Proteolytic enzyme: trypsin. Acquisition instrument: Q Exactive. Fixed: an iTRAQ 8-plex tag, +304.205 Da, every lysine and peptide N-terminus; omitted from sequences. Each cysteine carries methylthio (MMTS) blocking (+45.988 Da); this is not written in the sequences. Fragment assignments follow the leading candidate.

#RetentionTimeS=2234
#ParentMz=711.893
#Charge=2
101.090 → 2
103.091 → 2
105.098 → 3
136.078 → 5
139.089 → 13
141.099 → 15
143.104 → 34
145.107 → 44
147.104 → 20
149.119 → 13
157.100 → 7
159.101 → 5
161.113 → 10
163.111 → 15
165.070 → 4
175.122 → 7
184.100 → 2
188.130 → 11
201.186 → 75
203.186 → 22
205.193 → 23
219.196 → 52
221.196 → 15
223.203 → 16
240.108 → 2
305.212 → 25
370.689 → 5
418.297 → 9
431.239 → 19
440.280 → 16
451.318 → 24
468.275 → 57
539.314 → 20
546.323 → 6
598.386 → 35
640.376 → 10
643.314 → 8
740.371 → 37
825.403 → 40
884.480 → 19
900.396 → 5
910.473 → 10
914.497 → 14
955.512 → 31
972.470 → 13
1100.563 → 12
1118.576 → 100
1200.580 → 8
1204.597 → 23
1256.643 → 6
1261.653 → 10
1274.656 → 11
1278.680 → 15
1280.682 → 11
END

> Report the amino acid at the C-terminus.
Residue: lysine (K).

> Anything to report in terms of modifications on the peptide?
No, none.

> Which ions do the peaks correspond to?
305.21: cleaved tag, 440.28: a1, 451.32: y1, 468.28: b1, 539.31: b2, 598.39: y2, 825.40: b5, 884.48: y5, 955.51: y6, 972.47: b6

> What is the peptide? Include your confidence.
YAGNDFK
P(correct): 90%

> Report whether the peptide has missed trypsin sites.
It has none.

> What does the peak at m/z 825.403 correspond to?
Assignment for m/z 825.403: b5, i.e. the first 5 residues (YAGND), charge 1+.

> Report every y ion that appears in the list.
y1, y2, y5 and y6.